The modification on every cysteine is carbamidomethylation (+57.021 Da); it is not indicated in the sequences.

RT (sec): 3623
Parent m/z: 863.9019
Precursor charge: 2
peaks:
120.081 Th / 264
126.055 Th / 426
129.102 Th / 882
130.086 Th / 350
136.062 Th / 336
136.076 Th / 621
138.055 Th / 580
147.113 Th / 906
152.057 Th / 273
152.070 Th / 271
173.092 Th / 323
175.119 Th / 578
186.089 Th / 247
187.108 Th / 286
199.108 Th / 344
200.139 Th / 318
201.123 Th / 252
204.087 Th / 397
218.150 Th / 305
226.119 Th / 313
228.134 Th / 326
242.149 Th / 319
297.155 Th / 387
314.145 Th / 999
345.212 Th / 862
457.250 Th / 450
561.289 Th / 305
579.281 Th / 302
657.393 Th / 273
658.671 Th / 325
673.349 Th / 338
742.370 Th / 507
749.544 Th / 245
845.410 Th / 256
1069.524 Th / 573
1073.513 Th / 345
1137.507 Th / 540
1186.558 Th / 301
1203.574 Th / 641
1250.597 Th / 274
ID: ANQYLSETM(+15.99)GAAEPTK
Estimated probability: 90%
Monoisotopic mass: 1725.7880 Da
Protein's organism: Caenorhabditis elegans
Precursor neutral mass: 1725.789 Da
Stretches of unproven order: A1-N2, S6-M9, G10-E13, P14-T15
Fragment assignments: {"147.113": "y1 +K", "345.212": "y3 +PT", "673.349": "y7", "1137.507": "y11", "1250.597": "y12 +L", "186.089": "b2 +AN", "314.145": "b3 +Q", "129.102": "y1-H2O", "130.086": "y1-NH3", "1073.513": "y11-CH4SO", "136.076": "imm. Y"}

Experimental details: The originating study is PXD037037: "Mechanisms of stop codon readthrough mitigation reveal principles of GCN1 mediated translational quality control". The study's record names Caenorhabditis elegans and Homo sapiens. Digest: trypsin. Fragmentation was carried out by HCD, with Q Exactive HF as the instrument.